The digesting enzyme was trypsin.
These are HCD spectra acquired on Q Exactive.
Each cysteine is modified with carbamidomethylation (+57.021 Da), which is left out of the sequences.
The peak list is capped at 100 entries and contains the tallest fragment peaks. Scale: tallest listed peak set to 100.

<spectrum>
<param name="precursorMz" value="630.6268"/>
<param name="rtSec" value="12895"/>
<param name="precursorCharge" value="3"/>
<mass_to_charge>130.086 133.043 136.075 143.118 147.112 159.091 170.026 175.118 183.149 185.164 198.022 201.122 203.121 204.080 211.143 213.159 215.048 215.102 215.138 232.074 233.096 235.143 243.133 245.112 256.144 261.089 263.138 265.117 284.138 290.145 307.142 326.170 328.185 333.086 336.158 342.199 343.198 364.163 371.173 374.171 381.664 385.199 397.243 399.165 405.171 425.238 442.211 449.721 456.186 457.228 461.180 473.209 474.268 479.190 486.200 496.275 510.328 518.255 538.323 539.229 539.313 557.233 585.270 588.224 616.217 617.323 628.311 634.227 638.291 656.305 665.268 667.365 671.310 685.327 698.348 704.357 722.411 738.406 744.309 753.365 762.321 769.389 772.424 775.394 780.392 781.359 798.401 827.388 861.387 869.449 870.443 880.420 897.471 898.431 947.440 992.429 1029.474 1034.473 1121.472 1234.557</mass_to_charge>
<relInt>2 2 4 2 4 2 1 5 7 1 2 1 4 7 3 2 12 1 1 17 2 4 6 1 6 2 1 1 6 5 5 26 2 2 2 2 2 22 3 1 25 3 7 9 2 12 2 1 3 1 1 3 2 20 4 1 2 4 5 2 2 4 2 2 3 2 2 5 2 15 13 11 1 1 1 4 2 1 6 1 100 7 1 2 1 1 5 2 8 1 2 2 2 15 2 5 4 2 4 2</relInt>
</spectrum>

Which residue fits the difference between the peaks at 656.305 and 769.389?
A residue mass of 113.084, that of leucine or isoleucine (L/I), matches the observed gap of 113.084.

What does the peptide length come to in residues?
16 residues in total.

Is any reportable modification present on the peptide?
No, nothing to report.

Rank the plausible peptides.
ACPLDVLEMVPWDGCK
How sure: 0.99

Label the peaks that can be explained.
147.11	y1
307.14	y2
364.16	y3
479.19	y4
665.27	y5
762.32	y6
381.66	y6^2+
861.39	y7
992.43	y8
1121.47	y9
1234.56	y10
232.07	b2
442.21	b4
557.23	b5
656.31	b6
769.39	b7
898.43	b8
1029.47	b9
130.09	y1-NH3
461.18	y4-H2O
744.31	y6-H2O
539.23	b5-H2O
638.29	b6-H2O
880.42	b8-H2O
204.08	a2
628.31	a6
183.15	internal-PL-CO
185.16	internal-VL-CO
211.14	internal-PL
213.16	internal-VL
215.10	internal-DV
215.14	internal-LE-CO
233.10	internal-EM-CO
243.13	internal-LE
256.14	internal-PW-CO
261.09	internal-EM
284.14	internal-PW
326.17	internal-PLD
328.19	internal-LDV
333.09	internal-DGC
342.20	internal-VLE
371.17	internal-CPL
374.17	internal-LEM
399.17	internal-PWD
425.24	internal-PLDV
456.19	internal-PWDG
457.23	internal-DVLE
486.20	internal-CPLD
538.32	internal-PLDVL
616.22	internal-PWDGC
667.37	internal-PLDVLE
133.04	immonium C(cam)
159.09	immonium W
Probable second peptide in the scan: YVTYAIFSGDASVLDDR, charge 3, m/z 631.31; its peaks: y1 175.12, b2 263.14, y2 290.15, y3 405.17, y4 518.26, y5 617.32, y6 704.36, y7 775.39, y9 947.44, y10 1034.47